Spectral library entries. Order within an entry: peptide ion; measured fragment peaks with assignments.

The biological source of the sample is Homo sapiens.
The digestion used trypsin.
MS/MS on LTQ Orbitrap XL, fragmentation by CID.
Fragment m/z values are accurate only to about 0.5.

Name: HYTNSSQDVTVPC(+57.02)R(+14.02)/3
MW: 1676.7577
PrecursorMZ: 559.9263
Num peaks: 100
223.72 4
296.34 3
302.50 3
346.34 10
347.45 5
360.23 3
373.34 3
388.27 3
401.04 7
418.30 3
425.26 3
428.84 3
430.86 6
446.07 90 y3
446.73 5
449.90 3
451.48 7
460.73 5
461.34 3
462.21 7
463.18 6
464.86 3
467.46 4
473.48 6
480.37 4
487.44 7
495.05 9 y8^2+
500.66 4
502.52 4
507.39 4
508.29 18
510.73 9
511.38 4
512.59 5
515.24 21
516.71 32 b9^2+
522.75 7
523.53 3
524.33 3
528.11 25 y4-17
529.48 16
531.57 4
535.27 5
535.95 8
537.84 28
538.57 11 y9^2+
541.07 10
542.06 20
542.89 13
544.85 30
545.76 9
547.67 4
548.30 17
550.19 36
551.17 27
551.80 4
585.42 3
593.83 4
594.59 6
599.13 12
602.67 4
606.78 3
607.75 100 b11-18^2+
608.40 6
609.46 3
616.88 31 b11^2+
622.42 3
623.80 5
633.48 5
635.30 5
643.31 3
646.40 47 y5
647.10 3
652.60 4
665.63 3
674.28 3
677.09 2
690.67 6
719.81 2
745.09 4
757.30 3
758.47 3
764.90 3
772.28 9
773.18 24
774.25 13
775.32 4
796.53 3
844.42 4
860.44 4 y7
863.23 3
901.29 3
916.61 3
920.35 4
921.51 3
933.44 5 b8
972.09 5
973.37 2
989.62 9
1040.96 4
Probability: 0.90

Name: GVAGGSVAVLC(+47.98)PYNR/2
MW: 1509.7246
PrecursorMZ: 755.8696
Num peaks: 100
372.89 2
415.27 3
440.39 5
441.22 3
475.56 3
492.16 2
493.32 3
498.32 3
510.16 19 b7-18
511.19 3 b7-18 iso1
526.29 3
527.33 3
528.40 10 b7
532.34 4
541.28 3
549.43 15 y4
555.46 3
574.60 4
581.30 5 b8-18
584.51 3
594.03 7
595.56 5
596.66 4
598.49 6
599.40 14 b8
625.72 3
637.35 3
641.08 4
642.44 3
649.42 3
653.21 3
659.64 7
662.65 6
664.34 2
667.75 3
678.56 4
680.29 9 b9-18
682.81 7
683.56 3
686.05 4
689.49 2
690.90 2
698.25 31 b9
700.12 100 y5
701.04 2 y5 iso1
707.00 4
710.06 4
710.91 9
715.35 2
719.35 3
720.28 3
723.11 6
723.74 2
724.89 5
732.70 6
733.52 8
735.28 4
737.22 20
738.11 33
739.96 3
746.77 16 parent-18^2+
748.48 4
766.09 2
775.60 6
793.45 19 b10-18
795.44 4
806.41 2
810.82 16
811.50 77 b10
813.33 45 y6
816.22 2
876.62 2
897.60 2
904.81 4
912.45 19 y7
962.11 18
965.92 4
983.41 43 y8
1005.34 3
1016.86 2
1045.24 5
1064.56 3
1068.46 3
1082.68 8 y9
1088.55 7
1122.63 3
1129.24 3
1136.79 4
1169.27 4
1179.56 3
1187.92 2
1190.77 2
1222.49 2 b13
1226.57 6 y11
1233.29 4
1234.58 4
1261.55 2
1283.73 10 y12
1298.89 2
1336.44 9
Probability: 0.90

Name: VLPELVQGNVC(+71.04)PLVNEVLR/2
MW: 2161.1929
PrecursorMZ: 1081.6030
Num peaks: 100
340.60 4
394.99 3
439.01 5 b4
439.62 4
552.10 8 b5
567.28 5
607.25 3
630.47 24 y5
631.43 7 y5 iso1
651.34 22 b6
652.40 3 b6 iso1
666.54 3
692.98 4
729.32 8 y6
754.55 3
768.33 5
779.29 19 b7
780.68 3
791.94 4
834.96 3
836.39 6 b8
842.64 7
862.42 6 y15^2+
866.62 5
867.24 6
886.17 3
898.35 3
921.54 7 y8-18
933.29 4 b9-17
939.50 78 y8
940.50 21 y8 iso1
950.39 8 b9
955.49 3
957.64 5
966.93 11
967.72 6
973.68 4
975.45 75 y17^2+
976.14 74
980.20 4
982.79 5
995.83 5
1010.74 3
1020.66 3
1028.32 15
1031.95 7 y18^2+
1032.84 9
1039.39 7
1045.50 6
1046.65 9
1049.33 61 b10
1050.52 26 b10 iso1
1051.73 3
1055.00 8
1056.28 3
1059.46 8
1063.60 14
1064.56 8
1070.51 8
1101.32 4
1113.48 100 y9
1114.50 30 y9 iso1
1117.90 11
1119.57 3
1124.52 5
1177.56 3
1206.49 15 b11-17
1207.30 11 b11-17 iso1
1212.67 15 y10
1213.54 9 y10 iso1
1223.41 40 b11
1224.47 24 b11 iso1
1289.65 3
1292.39 5
1320.62 5 b12
1326.52 8 y11
1327.65 7 y11 iso1
1367.88 3
1383.71 49 y12
1384.88 17 y12 iso1
1396.72 2
1433.43 7
1434.13 5
1435.50 3
1464.28 3
1488.74 3
1495.82 3
1511.79 23 y13
1512.68 8 y13 iso1
1515.77 5 b14-17
1532.76 41 b14
1533.64 18 b14 iso1
1610.69 6 y14
1645.50 3
1723.40 3
1776.28 3
1900.01 3
1951.16 3
1987.74 11 b18
1988.75 8 b18 iso1
Probability: 0.90